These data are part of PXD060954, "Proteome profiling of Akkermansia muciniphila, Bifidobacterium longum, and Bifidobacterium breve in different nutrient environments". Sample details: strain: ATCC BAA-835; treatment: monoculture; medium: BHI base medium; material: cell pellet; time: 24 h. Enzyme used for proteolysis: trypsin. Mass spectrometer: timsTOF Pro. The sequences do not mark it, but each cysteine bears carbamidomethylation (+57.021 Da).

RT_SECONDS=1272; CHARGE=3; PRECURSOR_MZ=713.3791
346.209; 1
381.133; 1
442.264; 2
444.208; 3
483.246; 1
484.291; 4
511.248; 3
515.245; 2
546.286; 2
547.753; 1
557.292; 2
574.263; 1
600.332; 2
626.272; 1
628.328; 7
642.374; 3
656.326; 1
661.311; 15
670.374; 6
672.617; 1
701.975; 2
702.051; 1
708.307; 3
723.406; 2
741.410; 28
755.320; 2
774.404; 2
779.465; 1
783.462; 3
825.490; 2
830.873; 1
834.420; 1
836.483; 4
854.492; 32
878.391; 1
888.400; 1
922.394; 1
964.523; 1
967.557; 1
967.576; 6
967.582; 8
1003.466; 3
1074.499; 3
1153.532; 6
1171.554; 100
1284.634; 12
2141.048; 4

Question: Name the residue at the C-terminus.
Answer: Lysine (K)

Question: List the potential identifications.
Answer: ILADSGIAIIPADNLDEAAQK
How sure: 99%

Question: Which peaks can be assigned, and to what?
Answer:
346.209	y3
511.248	PADNL internal
546.286	y5
557.292	b6
626.272	PADNLD internal
661.311	y6
670.374	b7
723.406	b8-H2O
741.410	b8
774.404	y7
836.483	b9-H2O
854.492	b9
967.582	b10
1003.466	y9
1074.499	y10
1153.532	y11-H2O
1171.554	y11
1284.634	y12

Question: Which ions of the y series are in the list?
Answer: y3, y5, y6, y7, y9, y10, y11 and y12.